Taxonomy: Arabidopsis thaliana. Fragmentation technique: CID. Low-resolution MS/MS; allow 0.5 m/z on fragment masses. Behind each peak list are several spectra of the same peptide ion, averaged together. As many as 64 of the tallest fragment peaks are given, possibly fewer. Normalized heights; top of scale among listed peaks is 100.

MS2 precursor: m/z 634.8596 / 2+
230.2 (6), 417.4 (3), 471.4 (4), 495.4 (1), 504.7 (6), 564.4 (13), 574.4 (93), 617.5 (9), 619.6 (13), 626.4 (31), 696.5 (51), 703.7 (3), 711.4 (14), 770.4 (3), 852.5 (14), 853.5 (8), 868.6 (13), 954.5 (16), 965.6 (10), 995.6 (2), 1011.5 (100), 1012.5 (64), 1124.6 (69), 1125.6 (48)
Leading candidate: [iTRAQ4plex]-LGSVGFFLER
Confidence in the match: 0.99
PTMs: an iTRAQ 4-plex tag on the N-terminus
Formula: C57[13C]3H93N14[15N]O15
Calculated monoisotopic mass: 1267.7047 Da
Explained intensity: 42%
Protein's organism: Arabidopsis thaliana
Fragment assignments:
230.2 6 a(1)
417.4 3 y(3)
471.4 4 ?
495.4 1 ?
504.7 6 ?
564.4 13 y(4)
574.4 93 ?
617.5 9 ?
619.6 13 ?
626.4 31 ?
696.5 51 ?
703.7 3 ?
711.4 14 y(5)
770.4 3 ?
852.5 14 b(7)
853.5 8 b(7) isotope
868.6 13 ?
954.5 16 y(8)
965.6 10 b(8)
995.6 2 ?
1011.5 100 y(9)
1012.5 64 y(9) isotope
1124.6 69 ?
1125.6 48 ?